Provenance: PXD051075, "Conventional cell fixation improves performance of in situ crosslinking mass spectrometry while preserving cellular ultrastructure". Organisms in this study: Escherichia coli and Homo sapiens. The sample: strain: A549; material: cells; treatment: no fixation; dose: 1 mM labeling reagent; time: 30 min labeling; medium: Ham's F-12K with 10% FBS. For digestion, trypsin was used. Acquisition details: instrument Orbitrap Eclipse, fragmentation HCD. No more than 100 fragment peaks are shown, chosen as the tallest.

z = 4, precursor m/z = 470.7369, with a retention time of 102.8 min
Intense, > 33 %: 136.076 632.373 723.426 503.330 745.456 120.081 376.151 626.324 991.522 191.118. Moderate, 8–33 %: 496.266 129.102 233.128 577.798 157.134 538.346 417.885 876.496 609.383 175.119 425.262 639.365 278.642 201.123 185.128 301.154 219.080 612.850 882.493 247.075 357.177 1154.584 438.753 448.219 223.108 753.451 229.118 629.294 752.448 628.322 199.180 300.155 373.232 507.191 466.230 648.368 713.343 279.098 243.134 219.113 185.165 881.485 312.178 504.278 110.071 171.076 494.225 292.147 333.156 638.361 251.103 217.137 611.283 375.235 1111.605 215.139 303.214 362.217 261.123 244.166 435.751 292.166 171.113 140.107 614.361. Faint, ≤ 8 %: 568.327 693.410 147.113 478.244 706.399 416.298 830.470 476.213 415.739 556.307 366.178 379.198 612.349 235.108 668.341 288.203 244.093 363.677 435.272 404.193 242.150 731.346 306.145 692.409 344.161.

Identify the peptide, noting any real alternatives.
YKSYSPYDMLESIRK
Match confidence: 95%
Other contenders: nothing close

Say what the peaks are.
147.113 = y1, 303.214 = y2, 416.298 = y3, 503.330 = y4, 632.373 = y5, 745.456 = y6, 373.232 = y6^2, 876.496 = y7, 438.753 = y7^2, 991.522 = y8, 496.266 = y8^2, 1154.584 = y9, 577.798 = y9^2, 626.324 = y10^2, 417.885 = y10^3, 292.166 = b2, 379.198 = b3, 629.294 = b5, 363.677 = b6^2, 129.102 = y1-18, 614.361 = y5-18, 611.283 = b5-18, 306.145 = b5-18^2, 466.230 = p-18^4, 376.151 = PYD internal, 507.191 = PYDM internal, 136.076 = imm(Y)

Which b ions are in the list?
b2, b3, b5 and b6.

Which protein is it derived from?
Annexin A2 (ANXA2, P07355, Homo sapiens), residues 232 to 246 (not unique: other genes encoding it, 1).

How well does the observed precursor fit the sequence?
We calculate m/z 470.7369, so the error is 0.0 ppm.

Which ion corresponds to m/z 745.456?
The ion at m/z 745.456 is y6, corresponding to the last 6 residues (LESIRK), charge 1+.